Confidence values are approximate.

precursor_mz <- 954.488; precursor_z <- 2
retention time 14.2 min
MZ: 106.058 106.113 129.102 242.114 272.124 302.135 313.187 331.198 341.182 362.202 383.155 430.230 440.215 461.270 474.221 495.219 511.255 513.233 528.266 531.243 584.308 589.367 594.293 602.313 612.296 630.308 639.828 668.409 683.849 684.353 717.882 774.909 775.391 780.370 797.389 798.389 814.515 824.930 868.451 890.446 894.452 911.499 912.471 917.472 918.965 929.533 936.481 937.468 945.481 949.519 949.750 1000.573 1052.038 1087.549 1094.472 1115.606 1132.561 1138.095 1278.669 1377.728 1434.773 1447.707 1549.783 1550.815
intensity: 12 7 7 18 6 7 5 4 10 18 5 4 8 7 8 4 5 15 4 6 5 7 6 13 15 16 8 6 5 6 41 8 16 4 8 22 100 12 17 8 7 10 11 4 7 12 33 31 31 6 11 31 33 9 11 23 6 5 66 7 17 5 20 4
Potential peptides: {"ATSVDGVYDADPKKVSGAK": "99%"}
Molecular formula: C82H134N22O30 | Matched intensity: 66% | Cleavages seen: 14 of 18 | Residues the ladder does not order: P12-K13, S16-K19
Peaks accounted for: 129.102: y1-18; 242.114: b3-18; 272.124: int VDG; 302.135: int SVD; 341.182: b4-18; 362.202: y4; 461.270: y5; 474.221: b5; 513.233: b6-18; 531.243: b6; 589.367: y6; 602.313: a7; 612.296: b7-18; 630.308: b7; 639.828: y12^2+; 717.882: y14^2+; 775.391: y15^2+; 814.515: y8; 824.930: y16^2+; 868.451: y17^2+; 918.965: y18^2+; 929.533: y9; 945.481: parent-18^2+; 1000.573: y10; 1094.472: b11; 1115.606: y11; 1278.669: y12; 1377.728: y13; 1434.773: y14; 1447.707: b14; 1549.783: y15

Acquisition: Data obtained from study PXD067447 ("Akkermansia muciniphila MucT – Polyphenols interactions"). Organism(s): Akkermansia muciniphila ATCC BAA-835. The sample: strain: MucT (ATCC BAA-835); material: cells; medium: basal medium; treatment: vehicle control; time: 21 h. The digesting enzyme was trypsin. Which instrument and fragmentation? Orbitrap Exploris 480 and HCD.